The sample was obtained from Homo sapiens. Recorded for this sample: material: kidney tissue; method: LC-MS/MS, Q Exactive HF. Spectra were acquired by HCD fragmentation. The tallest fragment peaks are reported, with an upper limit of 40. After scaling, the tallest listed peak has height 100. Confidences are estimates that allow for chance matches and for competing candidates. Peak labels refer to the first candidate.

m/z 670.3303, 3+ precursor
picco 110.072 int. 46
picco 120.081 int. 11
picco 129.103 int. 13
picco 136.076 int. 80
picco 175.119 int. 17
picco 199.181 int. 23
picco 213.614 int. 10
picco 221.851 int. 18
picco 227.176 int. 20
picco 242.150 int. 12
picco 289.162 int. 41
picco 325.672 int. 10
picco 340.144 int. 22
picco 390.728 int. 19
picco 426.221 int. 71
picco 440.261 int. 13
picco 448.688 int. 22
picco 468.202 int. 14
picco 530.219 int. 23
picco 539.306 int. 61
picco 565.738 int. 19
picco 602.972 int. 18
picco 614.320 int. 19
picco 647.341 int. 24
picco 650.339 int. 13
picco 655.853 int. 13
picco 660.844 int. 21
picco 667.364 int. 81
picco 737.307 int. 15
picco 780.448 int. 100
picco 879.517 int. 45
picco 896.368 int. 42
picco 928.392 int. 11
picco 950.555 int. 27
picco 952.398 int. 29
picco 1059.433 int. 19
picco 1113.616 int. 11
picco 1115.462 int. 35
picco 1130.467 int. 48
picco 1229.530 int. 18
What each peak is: 175.119 y1 | 289.162 y3 | 426.221 y4 | 213.614 y4++ | 539.306 y5 | 667.364 y6 | 780.448 y7 | 390.728 y7++ | 879.517 y8 | 440.261 y8++ | 950.555 y9 | 1113.616 y10 | 650.339 y12++ | 602.972 y16+++ | 340.144 b3 | 468.202 b4 | 896.368 b8 | 448.688 b8++ | 1059.433 b9 | 530.219 b9++ | 1130.467 b10 | 565.738 b10++ | 1229.530 b11 | 325.672 y6-NH3++ | 242.150 LQ internal | 110.072 H immonium | 136.076 Y immonium
Rank 1: MAHQNQADYAVLQLHGGR (0.99)
PTMs: none | Theoretical neutral mass: 2007.9697 Da | Backbone bonds with an ion: 13 of 17 | Taxon: Homo sapiens | Order not shown by the fragments: M1-A2, N5-Q6, A7-D8